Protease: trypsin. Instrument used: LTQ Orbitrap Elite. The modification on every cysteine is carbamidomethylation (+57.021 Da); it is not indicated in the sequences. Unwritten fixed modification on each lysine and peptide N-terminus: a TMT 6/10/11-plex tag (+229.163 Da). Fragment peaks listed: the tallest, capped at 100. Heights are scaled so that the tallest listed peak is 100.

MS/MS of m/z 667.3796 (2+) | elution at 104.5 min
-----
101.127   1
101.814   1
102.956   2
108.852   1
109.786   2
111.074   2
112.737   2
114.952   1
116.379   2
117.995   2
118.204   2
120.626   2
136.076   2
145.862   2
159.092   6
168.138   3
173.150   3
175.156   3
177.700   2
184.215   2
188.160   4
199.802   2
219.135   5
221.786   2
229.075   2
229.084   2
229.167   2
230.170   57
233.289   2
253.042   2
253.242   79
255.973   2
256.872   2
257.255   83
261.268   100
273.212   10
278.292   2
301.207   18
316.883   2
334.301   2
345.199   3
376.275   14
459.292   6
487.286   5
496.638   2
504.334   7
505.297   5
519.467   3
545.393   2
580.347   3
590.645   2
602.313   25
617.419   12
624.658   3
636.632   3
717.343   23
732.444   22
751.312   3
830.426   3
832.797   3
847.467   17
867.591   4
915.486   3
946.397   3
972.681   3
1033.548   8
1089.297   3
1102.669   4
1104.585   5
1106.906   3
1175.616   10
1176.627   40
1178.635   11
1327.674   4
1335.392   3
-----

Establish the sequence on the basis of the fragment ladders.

The precursor's neutral mass is 1332.745 Da, given m/z 667.3796 and charge 2+.

y ladder, read from the C-terminal end, beginning with water plus a proton (19.018):
y1 376.275: +357.257 = K(+229.16)
y2 504.334: +128.059 = Q
y3 617.419: +113.085 = L/I
y4 732.444: +115.025 = D
y5 847.467: +115.023 = tentatively D
y6 1033.548: +186.081 = W
From the final y ion to the full peptide (MH+): 300.20 = A with the terminal +229.16

b ions, from the N-terminus, starting at a proton (1.007):
b1 301.207: +300.200 = A with the terminal +229.16
b2 487.286: +186.079 = W
b3 602.313: +115.027 = tentatively D
b4 717.343: +115.030 = D
b5 830.426: +113.083 = L/I
Last b ion to whole peptide (MH+, less water): 485.32 = a gap that may be K(+229.16) + Q (this step gives no order)

These singly charged ions give only part of the sequence: AW<gap 115.027>DLQK. L is written for L/I.

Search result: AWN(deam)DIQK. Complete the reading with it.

The gap of 115.027 is N(deam), calculated 115.027.
Peptide mass: 1332.744 Da (calculated).

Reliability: confident
Interpreted peaks:
159.092	immonium W
230.170	whole tag
273.212	a1
301.207	b1
376.275	y1
459.292	a2
487.286	b2
504.334	y2
602.313	b3
617.419	y3
717.343	b4
732.444	y4
830.426	b5
847.467	y5
1033.548	y6